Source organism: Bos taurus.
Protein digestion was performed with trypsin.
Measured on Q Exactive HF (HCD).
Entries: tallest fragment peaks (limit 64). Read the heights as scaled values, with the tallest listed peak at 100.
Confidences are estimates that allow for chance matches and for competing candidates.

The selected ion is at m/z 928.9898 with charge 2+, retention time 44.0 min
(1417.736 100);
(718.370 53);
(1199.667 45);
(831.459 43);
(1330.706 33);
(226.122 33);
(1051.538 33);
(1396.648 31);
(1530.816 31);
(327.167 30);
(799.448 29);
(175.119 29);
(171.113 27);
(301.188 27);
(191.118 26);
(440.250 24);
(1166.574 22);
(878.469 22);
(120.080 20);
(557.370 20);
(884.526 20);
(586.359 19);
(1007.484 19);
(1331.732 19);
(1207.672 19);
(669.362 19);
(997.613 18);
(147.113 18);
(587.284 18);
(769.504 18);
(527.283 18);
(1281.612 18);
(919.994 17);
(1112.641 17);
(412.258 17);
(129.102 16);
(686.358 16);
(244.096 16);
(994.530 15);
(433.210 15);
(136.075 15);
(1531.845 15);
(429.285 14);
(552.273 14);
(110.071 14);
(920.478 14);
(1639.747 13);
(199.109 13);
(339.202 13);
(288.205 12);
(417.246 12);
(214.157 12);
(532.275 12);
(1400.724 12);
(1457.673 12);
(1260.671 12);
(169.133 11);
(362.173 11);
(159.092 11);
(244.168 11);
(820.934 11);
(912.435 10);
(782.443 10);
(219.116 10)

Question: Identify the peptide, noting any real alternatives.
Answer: TPQISMSDIDLNLKGPK - high

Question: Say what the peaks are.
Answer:
- 147.113: y1
- 244.168: y2
- 301.188: y3
- 429.285: y4
- 769.504: y7
- 884.526: y8
- 997.613: y9
- 1112.641: y10
- 1199.667: y11
- 1330.706: y12
- 1417.736: y13
- 1530.816: y14
- 878.469: y16++
- 199.109: b2
- 327.167: b3
- 440.250: b4
- 527.283: b5
- 129.102: y1-H2O
- 412.258: y4-NH3
- 1400.724: y13-NH3
- 820.934: y15-H2O++
- 171.113: a2
- 919.994: parent-H2O++
- 920.478: parent-NH3++
- 339.202: int. PQI
Probably co-isolated: AFDQDDDGYISVDELR (2+, m/z 929.41): y1 175.119, b2 219.116, y2 288.205, y3 417.246, y4 532.275, y6 718.370, y7 831.459, y8 994.530, y9 1051.538, y10 1166.574